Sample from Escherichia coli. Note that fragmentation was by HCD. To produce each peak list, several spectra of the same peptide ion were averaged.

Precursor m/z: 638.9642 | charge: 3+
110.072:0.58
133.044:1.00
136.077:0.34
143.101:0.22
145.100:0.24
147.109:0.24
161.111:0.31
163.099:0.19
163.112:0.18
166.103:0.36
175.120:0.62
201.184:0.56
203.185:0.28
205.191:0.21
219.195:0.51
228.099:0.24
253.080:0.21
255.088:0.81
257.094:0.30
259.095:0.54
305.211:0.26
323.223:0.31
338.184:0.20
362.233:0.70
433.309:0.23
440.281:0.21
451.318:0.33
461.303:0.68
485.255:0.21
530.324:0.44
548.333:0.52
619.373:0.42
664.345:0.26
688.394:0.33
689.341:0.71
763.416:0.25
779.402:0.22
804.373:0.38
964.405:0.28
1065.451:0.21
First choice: [+304.2054]-GVSAC[+57.0215]ATC[+57.0215]DGFFYR
Match probability: 99%
Other possibilities: none close
Formula: C76[13C]7H123N22[15N]O25S2
Intensity explained: 49%
Bonds covered: 12 of 13
Protein match: Thioredoxin reductase (trxB, P0A9P4)
Position in protein: 132-145
Taxon: Escherichia coli
Stretches of unproven order: G10-F11
Assigned peaks:
175.120 y(1)+
338.184 y(2)+
485.255 y(3)+
689.341 y(5)+
804.373 y(6)+
964.405 y(7)+
1065.451 y(8)+
362.233 b(1)+
461.303 b(2)+
548.333 b(3)+
619.373 b(4)+
779.402 b(5)+
530.324 b(3)-H2O+
433.309 a(2)+
133.044 Imm-C(cam)
136.077 Imm-Y
305.211 whole tag